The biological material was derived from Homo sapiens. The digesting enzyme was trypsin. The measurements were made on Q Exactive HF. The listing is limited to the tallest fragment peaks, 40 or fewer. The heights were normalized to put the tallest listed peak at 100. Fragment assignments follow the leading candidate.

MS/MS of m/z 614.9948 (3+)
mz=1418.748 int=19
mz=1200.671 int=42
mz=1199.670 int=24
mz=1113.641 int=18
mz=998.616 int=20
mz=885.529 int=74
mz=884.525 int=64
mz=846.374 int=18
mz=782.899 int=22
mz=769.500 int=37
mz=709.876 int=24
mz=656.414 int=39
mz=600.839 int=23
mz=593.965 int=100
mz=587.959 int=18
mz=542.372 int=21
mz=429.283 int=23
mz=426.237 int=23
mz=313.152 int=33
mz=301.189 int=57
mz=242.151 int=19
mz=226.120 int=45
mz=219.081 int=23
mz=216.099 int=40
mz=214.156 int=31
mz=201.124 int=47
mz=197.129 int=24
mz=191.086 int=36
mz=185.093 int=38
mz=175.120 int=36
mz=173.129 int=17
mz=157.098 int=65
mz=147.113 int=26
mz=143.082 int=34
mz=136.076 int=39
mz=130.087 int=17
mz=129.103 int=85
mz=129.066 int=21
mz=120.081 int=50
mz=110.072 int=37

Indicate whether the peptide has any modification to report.
No, none to report.

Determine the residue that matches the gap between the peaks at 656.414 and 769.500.
A residue mass of 113.084, that of leucine or isoleucine (L/I), matches the observed gap of 113.086.

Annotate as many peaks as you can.
147.113 = y1, 301.189 = y3, 429.283 = y4, 542.372 = y5, 656.414 = y6, 769.500 = y7, 884.525 = y8, 1199.670 = y11, 185.093 = b2, 313.152 = b3, 426.237 = b4, 846.374 = b8, 129.103 = y1-H2O, 130.087 = y1-NH3, 157.098 = a2

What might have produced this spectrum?
SPQISMSDIDLNLKGPK, probability 99%